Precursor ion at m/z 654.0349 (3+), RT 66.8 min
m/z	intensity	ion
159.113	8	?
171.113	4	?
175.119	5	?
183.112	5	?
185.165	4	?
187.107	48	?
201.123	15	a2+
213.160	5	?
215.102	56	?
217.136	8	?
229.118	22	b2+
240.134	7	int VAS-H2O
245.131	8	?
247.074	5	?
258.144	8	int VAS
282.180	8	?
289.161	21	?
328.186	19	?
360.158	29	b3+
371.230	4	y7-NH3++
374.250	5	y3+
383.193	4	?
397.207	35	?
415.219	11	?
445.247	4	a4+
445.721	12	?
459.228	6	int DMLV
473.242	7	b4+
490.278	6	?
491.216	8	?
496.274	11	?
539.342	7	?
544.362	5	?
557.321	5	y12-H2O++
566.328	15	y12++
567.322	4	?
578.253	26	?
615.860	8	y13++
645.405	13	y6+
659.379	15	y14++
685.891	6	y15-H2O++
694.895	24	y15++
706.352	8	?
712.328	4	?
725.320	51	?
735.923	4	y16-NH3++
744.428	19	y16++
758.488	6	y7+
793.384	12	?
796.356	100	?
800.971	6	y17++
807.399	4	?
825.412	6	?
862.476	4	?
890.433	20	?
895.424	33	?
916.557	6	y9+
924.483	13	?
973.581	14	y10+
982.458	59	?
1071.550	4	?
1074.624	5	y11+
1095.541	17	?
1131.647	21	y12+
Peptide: LDMLVASVGTGGTITGIARK
P(correct): 99%
Lower-ranked matches: none
Modifications: none | Precursor error: +0.3 ppm | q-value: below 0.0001 | From protein: Cystathionine beta-synthase (CBS, P35520) | Position in protein: 248-267 | Neutral mass: 1959.083 Da
Probably co-isolated: GDTLSHTLVFPSSEAFPR (3+), giving y1+ 175.119, y4+ 490.278, y6+ 706.352, b7+ 712.328, y7+ 793.384, b8+ 825.412, y8+ 890.433, b9+ 924.483, b10+ 1071.550

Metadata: Origin (species): Homo sapiens. Recorded for this sample: strain: HEK293; material: cell lysate; extract: GFP-Trap affinity pull-down. Proteolytic enzyme: trypsin. Spectra were acquired by HCD fragmentation; the instrument was Q Exactive HF-X.